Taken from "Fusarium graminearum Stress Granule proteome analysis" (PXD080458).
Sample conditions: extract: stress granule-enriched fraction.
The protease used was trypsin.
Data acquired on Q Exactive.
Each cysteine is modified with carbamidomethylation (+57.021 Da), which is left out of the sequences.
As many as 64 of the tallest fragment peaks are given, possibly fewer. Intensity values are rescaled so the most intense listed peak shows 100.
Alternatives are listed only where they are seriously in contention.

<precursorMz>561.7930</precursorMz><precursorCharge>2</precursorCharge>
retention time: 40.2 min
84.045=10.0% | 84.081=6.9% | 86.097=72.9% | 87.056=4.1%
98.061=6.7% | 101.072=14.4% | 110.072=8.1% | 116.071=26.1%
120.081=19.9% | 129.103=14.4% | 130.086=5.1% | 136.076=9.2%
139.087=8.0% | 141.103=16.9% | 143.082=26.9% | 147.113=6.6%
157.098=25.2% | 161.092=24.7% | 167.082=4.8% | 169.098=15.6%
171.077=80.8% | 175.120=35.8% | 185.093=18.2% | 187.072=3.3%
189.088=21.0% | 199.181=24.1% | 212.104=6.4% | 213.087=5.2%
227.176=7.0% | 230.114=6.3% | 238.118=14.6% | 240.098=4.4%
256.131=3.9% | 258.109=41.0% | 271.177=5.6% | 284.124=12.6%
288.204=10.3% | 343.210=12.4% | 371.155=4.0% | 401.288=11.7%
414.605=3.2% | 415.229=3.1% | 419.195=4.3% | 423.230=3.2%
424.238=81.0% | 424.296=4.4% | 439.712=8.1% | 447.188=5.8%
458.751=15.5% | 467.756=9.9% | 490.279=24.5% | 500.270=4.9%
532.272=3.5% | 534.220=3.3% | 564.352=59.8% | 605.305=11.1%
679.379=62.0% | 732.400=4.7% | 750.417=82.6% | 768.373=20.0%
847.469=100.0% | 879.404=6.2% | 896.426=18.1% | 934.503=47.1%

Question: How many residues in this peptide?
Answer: Length: 10 residues.

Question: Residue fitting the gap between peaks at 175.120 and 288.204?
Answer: The gap comes to 113.084. The residue that fits is leucine or isoleucine (L/I), residue mass 113.084.

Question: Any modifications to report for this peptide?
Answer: No modifications to list.

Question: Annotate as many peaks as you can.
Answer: 175.120 [y1+], 288.204 [y2+], 401.288 [y3+], 564.352 [y4+], 679.379 [y5+], 750.417 [y6+], 847.469 [y7+], 424.238 [y7++], 934.503 [y8+], 467.756 [y8++], 189.088 [b2+], 271.177 [y2-NH3+], 732.400 [y6-H2O+], 415.229 [y7-H2O++], 458.751 [y8-H2O++], 171.077 [b2-H2O+], 258.109 [b3-H2O+], 161.092 [a2+], 141.103 [int PA-CO], 157.098 [int SP-CO], 167.082 [int SP-H2O], 169.098 [int PA], 185.093 [int SP], 187.072 [int AD], 199.181 [int LI-CO], 227.176 [int LI], 238.118 [int SPA-H2O], 256.131 [int SPA], 284.124 [int PAD], 371.155 [int SPAD], 447.188 [int PADY], 86.097 [L/I immonium], 136.076 [Y immonium]

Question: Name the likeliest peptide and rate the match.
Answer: STSPADYLIR (confidence 0.99)

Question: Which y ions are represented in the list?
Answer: y1, y2, y3, y4, y5, y6, y7 and y8.